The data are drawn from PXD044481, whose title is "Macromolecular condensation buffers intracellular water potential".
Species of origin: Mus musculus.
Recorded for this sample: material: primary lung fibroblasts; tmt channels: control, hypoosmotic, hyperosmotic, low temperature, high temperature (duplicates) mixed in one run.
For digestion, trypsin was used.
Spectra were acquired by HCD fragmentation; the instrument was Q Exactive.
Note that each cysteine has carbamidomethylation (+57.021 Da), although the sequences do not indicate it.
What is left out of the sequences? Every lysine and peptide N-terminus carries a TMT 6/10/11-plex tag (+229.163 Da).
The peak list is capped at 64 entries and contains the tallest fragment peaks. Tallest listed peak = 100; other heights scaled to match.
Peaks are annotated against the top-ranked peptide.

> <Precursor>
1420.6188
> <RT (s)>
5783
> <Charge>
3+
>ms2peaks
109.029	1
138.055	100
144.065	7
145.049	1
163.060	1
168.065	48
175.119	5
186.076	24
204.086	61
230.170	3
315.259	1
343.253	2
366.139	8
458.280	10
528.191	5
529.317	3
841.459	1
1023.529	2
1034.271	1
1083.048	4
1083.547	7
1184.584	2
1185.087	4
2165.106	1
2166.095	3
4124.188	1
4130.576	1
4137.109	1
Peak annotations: 138.055 is ox HexNAc fragment; 144.065 is ox HexNAc fragment; 168.065 is ox HexNAc-2H2O; 175.119 is y1; 186.076 is ox HexNAc-H2O; 204.086 is ox HexNAc; 230.170 is tag ion; 315.259 is a1; 343.253 is b1; 366.139 is ox HexHexNAc; 458.280 is b2; 528.191 is ox Hex2HexNAc; 529.317 is b3; 841.459 is b6; 1083.048 is Y1 2+; 1083.547 is Y1 2+ isotope; 1184.584 is Y2 2+; 1185.087 is Y2 2+ isotope; 2165.106 is Y1; 2166.095 is Y1 isotope
Putative peptide: LDAPTNLQFVNETDR carrying about 2296 Da of N-glycan of unsettled composition, taking the precursor as the M+2 isotope peak - 0.90